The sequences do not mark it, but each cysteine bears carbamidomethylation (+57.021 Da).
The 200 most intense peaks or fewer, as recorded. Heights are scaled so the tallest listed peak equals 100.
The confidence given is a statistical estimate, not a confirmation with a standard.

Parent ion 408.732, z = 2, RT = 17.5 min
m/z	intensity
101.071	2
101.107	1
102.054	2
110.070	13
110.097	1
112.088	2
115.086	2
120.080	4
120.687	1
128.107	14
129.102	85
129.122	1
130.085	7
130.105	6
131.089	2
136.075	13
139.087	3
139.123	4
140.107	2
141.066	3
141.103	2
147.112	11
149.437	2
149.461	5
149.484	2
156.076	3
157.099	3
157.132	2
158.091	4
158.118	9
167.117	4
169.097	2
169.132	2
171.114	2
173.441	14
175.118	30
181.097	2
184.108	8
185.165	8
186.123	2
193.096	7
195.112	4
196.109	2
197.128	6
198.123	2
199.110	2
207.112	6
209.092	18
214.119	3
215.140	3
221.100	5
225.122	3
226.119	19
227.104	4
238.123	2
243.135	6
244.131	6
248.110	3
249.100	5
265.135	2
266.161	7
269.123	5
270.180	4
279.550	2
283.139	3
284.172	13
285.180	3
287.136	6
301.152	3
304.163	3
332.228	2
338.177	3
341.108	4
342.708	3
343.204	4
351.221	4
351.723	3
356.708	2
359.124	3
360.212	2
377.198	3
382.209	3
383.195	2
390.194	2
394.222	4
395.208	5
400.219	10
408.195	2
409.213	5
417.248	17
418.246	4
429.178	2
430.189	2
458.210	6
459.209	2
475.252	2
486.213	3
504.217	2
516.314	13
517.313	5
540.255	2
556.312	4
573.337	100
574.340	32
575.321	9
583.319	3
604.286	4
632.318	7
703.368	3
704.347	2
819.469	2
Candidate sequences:
1. DKGVLER [firm]
PTMs: none
Monoisotopic mass: 815.4501 Da
Bonds covered: 6 of 6
Protein: Riboflavin biosynthesis protein RibBA (ribA, D5RAX5)
Protein positions: 133-139
Peak annotations: 573.337 y5, 574.340 y5 iso1, 175.118 y1, 226.119 b2-H2O, 417.248 y3, 516.314 y4, 400.219 b4, 244.131 b2, 287.136 y2-NH3, 517.313 y4 iso1, 351.221 y6^2, 270.180 internal GVL, 227.104 b2-NH3, 158.091 y1-NH3, 556.312 y5-NH3, 304.163 y2, 382.209 b4-H2O, 351.723 y6^2 iso1, 342.708 y6-NH3^2, 283.139 b3-H2O, 301.152 b3, 102.054 imm(E), 383.195 b4-NH3, 112.088 imm(R-NH3), 101.107 imm(K)

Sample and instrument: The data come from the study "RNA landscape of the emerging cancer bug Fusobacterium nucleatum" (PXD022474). Taxonomy: Fusobacterium nucleatum subsp. nucleatum ATCC 23726. Sample details: strain: ATCC 23726. Proteolysis was carried out with trypsin. Spectra were acquired by HCD fragmentation; the instrument was Orbitrap Fusion.